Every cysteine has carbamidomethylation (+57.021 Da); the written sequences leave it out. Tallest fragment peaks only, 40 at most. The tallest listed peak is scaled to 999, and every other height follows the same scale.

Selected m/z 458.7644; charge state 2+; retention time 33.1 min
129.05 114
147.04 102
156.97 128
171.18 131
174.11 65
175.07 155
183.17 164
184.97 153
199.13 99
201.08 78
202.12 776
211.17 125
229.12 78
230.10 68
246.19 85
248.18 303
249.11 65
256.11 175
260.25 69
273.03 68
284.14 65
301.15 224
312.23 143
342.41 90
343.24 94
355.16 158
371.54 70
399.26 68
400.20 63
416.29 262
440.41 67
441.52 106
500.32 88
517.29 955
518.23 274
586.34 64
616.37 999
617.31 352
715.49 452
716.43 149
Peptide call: SNVVTGLAR (prob. 0.99)
Formula: C38H69N13O13 | Monoisotopic mass: 915.5138 Da | Error: +0.5 ppm | Matched intensity: 69%
Fragment annotation: a2+ = 174.11, y1+ = 175.07, b2-NH3+ = 184.97, b2+ = 202.12, y2-NH3+ = 229.12, y2+ = 246.19, a3+ = 273.03, b3-NH3+ = 284.14, b3+ = 301.15, y4-NH3+ = 399.26, b4+ = 400.20, y4+ = 416.29, y5-NH3+ = 500.32, y5+ = 517.29, y5+ M+1 = 518.23, y6+ = 616.37, y6+ M+1 = 617.31, y7+ = 715.49, y7+ M+1 = 716.43

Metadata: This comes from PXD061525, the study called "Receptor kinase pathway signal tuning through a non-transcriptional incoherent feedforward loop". Sample organism: Arabidopsis thaliana. The sample: treatment: CLE45 peptide; material: roots; dose: 20 nM; time: 3 h treatment; extract: anti-GFP immunoprecipitate, gel lane 15-250 kDa. The enzyme used for digestion was trypsin. Tandem mass spectra were obtained on Orbitrap Fusion. Fragment masses are of low resolution, good to about 0.5 m/z.